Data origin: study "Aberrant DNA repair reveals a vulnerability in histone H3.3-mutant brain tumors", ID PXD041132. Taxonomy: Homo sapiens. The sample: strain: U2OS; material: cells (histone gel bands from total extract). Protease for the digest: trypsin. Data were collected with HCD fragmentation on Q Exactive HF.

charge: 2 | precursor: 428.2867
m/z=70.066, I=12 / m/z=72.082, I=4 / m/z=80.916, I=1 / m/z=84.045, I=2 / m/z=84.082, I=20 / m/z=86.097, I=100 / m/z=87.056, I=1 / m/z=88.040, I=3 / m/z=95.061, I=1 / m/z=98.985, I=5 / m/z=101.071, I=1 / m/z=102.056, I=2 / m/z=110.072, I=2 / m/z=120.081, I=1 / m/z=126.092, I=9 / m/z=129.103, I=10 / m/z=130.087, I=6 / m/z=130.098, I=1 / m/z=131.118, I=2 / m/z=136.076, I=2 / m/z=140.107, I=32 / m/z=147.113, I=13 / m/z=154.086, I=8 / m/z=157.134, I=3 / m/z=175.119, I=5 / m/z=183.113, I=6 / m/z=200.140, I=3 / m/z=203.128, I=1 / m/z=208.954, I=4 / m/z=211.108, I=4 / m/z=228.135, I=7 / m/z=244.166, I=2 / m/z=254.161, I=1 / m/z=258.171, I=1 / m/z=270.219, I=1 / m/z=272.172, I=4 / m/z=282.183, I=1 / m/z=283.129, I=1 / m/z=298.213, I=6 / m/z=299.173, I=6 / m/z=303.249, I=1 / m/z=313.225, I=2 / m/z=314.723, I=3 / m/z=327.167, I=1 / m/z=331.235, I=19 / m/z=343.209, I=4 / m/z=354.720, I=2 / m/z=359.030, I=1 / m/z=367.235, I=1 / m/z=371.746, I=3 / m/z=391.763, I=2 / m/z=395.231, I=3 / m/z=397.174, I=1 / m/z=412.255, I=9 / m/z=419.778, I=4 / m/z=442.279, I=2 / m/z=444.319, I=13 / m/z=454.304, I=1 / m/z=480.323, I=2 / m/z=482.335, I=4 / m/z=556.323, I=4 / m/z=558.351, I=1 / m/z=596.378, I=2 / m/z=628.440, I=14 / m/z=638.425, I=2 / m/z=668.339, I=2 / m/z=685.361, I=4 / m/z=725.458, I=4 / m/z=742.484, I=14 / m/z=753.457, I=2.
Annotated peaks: 86.097 imm(L/I); 84.082 imm(K-17); 331.235 y3; 742.484 y7; 147.113 y1; 444.319 y4; 129.103 y1-18; 412.255 b4; 228.135 int IN; 298.213 b3; 130.087 y1-17; 299.173 int AIN; 725.458 y7-17; 419.778 p-17(2+); 157.134 a2; 395.231 b4-17; 371.746 y7(2+); 200.140 y2-18; 313.225 y3-18; 638.425 b6; 87.056 imm(N); 270.219 a3; 454.304 int INLL
Proposed sequence: LAINLLAK
Est. probability: 80%
Precursor neutral mass: 854.559 Da